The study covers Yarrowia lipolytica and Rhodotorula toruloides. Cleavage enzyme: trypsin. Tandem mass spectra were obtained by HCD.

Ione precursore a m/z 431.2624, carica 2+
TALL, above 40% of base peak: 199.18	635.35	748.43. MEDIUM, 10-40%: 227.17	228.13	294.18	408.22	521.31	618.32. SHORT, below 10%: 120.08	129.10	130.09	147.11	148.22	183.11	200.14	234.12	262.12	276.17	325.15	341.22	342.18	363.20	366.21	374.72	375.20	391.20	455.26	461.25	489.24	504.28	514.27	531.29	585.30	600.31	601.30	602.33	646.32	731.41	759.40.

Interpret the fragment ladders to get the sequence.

The 2+ precursor ion, m/z 431.2624, has neutral mass 860.510 Da.

Reading the y ions from the C-terminus, with water plus a proton (19.018) as the start:
y1 147.11: +128.09 = K
y2 294.18: +147.07 = F
y3 408.22: +114.04 = N
y4 521.31: +113.09 = L/I
y5 635.35: +114.04 = N
y6 748.43: +113.08 = L/I
Step from the final y ion to the whole peptide (MH+): 113.09 = L/I

From a start of one proton (1.007), the b ions read from the N-terminal end:
b2 227.17: +226.16 = maybe L/I + L/I
b3 341.22: +114.05 = N

The peptide matched here is ILNINFK; its mass is calculated as 860.512 Da. The masses do not tell L from I, so that choice is not read from the ladders.

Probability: 99%
Peak identities: 120.08 is immonium F | 129.10 is y1-H2O | 130.09 is y1-NH3 | 147.11 is y1 | 199.18 is a2 | 200.14 is int(LN-CO) | 227.17 is b2 | 228.13 is int(LN) | 234.12 is int(NF-CO) | 262.12 is int(NF) | 276.17 is y2-H2O | 294.18 is y2 | 341.22 is b3 | 342.18 is int(NIN) | 366.21 is y6-NH3++ | 374.72 is y6++ | 375.20 is int(INF) | 391.20 is y3-NH3 | 408.22 is y3 | 455.26 is int(LNIN) | 489.24 is int(NINF) | 504.28 is y4-NH3 | 521.31 is y4 | 618.32 is y5-NH3 | 635.35 is y5 | 731.41 is y6-NH3 | 748.43 is y6